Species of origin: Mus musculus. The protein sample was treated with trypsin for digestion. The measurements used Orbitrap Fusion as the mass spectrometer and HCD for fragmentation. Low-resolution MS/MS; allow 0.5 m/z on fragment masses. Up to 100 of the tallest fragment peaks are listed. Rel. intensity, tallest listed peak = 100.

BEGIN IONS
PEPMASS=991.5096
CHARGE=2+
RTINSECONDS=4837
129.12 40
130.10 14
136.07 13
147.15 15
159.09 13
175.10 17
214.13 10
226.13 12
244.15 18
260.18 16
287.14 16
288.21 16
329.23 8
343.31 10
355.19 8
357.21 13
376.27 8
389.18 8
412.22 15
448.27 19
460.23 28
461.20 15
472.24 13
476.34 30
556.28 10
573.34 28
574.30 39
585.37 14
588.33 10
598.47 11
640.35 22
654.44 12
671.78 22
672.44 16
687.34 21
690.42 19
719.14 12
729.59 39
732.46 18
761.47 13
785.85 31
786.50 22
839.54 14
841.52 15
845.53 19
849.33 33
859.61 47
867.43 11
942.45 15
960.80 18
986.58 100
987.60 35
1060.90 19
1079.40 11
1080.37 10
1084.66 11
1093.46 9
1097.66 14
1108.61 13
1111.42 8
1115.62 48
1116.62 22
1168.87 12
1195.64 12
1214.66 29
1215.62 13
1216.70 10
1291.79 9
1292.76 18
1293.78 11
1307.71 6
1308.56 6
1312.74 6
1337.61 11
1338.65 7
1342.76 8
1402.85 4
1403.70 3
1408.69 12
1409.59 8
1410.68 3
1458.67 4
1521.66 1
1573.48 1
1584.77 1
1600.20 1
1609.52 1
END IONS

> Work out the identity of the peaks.
b5 = 573.34; b4 = 460.23; b12-H2O or y11-H2O = 1292.76; y1 = 175.10; b2 = 260.18; y5 or b6 = 672.44; b10 = 1108.61; Imm-W = 159.09; b6-H2O or y5-H2O = 654.44; b11 = 1195.64; b11 2+ = 598.47; b5-NH3 = 556.28; b3-H2O = 343.31

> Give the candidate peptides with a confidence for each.
QMTVLVHLADSDPTWLR - probable

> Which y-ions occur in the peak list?
y1.

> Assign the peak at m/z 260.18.
You are looking at b2 at m/z 260.18, which corresponds to the first 2 residues (QM), charge 1+.